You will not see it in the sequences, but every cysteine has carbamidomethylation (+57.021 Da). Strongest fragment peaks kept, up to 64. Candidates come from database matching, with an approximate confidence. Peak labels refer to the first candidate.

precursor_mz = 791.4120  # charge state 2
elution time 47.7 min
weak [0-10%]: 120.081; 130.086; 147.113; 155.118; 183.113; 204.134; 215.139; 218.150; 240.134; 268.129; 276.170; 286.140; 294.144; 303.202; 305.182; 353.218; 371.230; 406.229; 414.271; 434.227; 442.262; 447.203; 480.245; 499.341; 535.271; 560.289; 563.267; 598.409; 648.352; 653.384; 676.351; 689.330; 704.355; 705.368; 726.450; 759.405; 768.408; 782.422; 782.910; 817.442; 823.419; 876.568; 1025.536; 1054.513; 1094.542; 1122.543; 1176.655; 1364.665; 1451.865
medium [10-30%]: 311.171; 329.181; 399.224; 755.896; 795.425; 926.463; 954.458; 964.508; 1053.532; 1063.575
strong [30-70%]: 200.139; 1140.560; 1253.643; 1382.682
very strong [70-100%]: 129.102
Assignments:
m/z 147.113: y1
m/z 218.150: y2
m/z 305.182: y3
m/z 406.229: y4
m/z 535.271: y5
m/z 648.352: y6
m/z 795.425: y7
m/z 926.463: y8
m/z 1025.536: y9
m/z 1140.560: y10
m/z 1253.643: y11
m/z 1382.682: y12
m/z 755.896: y13^2+
m/z 200.139: b2
m/z 329.181: b3
m/z 442.262: b4
m/z 1364.665: b12
m/z 129.102: y1-18
m/z 130.086: y1-17
m/z 1122.543: y10-18
m/z 183.113: b2-17
m/z 311.171: b3-18
m/z 414.271: a4
m/z 353.218: internal KEL-18
m/z 371.230: internal KEL
m/z 120.081: imm F
Rank 1: AKELN[+0.9840]VMFIETSAK [0.99]
Modified residues: deamidation on N5; Monoisotopic mass: 1580.8120 Da; Error: -1.6 ppm; Explained intensity: 65%; Backbone bonds with an ion: 13 of 13; Organism: Homo sapiens; Precursor neutral mass: 1580.809 Da; Stretches of unproven order: none
Probable second peptide in the scan: KFKLVFLGEQSVGK (2+), giving y2 204.134, b2 276.170, y3 303.202, y7 704.355, y8 817.442, b7 876.568, y9 964.508, y10 1063.575, y11 1176.655

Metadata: Sampled organism(s): Homo sapiens. The protease used was trypsin. How were the ions fragmented? By HCD.